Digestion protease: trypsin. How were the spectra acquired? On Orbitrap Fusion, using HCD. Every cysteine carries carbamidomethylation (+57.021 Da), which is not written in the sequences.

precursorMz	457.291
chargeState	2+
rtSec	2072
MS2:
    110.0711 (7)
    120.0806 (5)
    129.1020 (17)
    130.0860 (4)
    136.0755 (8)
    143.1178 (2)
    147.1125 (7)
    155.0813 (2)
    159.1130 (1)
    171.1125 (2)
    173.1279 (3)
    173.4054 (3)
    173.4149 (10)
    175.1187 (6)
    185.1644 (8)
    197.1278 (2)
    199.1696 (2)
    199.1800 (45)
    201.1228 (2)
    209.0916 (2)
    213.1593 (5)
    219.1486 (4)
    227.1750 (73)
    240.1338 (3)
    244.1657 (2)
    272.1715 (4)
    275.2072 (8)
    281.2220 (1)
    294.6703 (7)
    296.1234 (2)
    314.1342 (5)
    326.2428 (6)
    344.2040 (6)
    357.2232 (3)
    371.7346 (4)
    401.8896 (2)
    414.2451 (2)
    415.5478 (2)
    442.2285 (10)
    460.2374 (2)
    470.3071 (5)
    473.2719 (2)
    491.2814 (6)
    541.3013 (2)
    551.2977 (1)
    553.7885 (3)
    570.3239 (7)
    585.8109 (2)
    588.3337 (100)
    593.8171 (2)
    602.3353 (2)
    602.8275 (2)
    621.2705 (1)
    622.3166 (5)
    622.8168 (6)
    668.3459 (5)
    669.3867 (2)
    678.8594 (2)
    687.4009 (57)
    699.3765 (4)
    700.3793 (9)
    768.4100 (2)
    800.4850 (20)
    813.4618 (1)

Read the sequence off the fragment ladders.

Precursor record: m/z 457.291 | charge 2+ | neutral mass 912.567 Da.

y ladder, read from the C-terminal end, beginning with water plus a proton (19.018):
y1 147.1125: +128.0947 = K
y2 275.2072: +128.0947 = K
y4 491.2814: +216.0742 = possibly D + T, or E + S
y5 588.3337: +97.0523 = P
y6 687.4009: +99.0672 = V
y7 800.4850: +113.0841 = L/I
From the final y ion to the full peptide (MH+): 113.09 = L/I

Here is the b series, read from the N-terminus and starting from a proton (1.007):
b2 227.1750: +226.1677 = possibly L/I + L/I
b3 326.2428: +99.0678 = V

What the steps support is LLVP<gap 216.0742>KK; they leave the rest open. Each L may be isoleucine.

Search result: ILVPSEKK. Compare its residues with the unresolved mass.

Gap 216.0742 -> SE (216.075)
The whole peptide comes to 912.564 Da, against 912.567 measured.

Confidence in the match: 0.99
Fragment ions: 129.10 [y1-H2O] | 130.09 [y1-NH3] | 147.11 [y1] | 185.16 [internal-LV-CO] | 197.13 [internal-VP] | 199.18 [a2] | 213.16 [internal-LV] | 227.18 [b2] | 275.21 [y2] | 294.67 [y5++] | 296.12 [internal-PSE-H2O] | 314.13 [internal-PSE] | 326.24 [b3] | 344.20 [y6++] | 442.23 [internal-PSEK] | 473.27 [y4-H2O] | 491.28 [y4] | 570.32 [y5-H2O] | 588.33 [y5] | 669.39 [y6-H2O] | 687.40 [y6] | 800.49 [y7]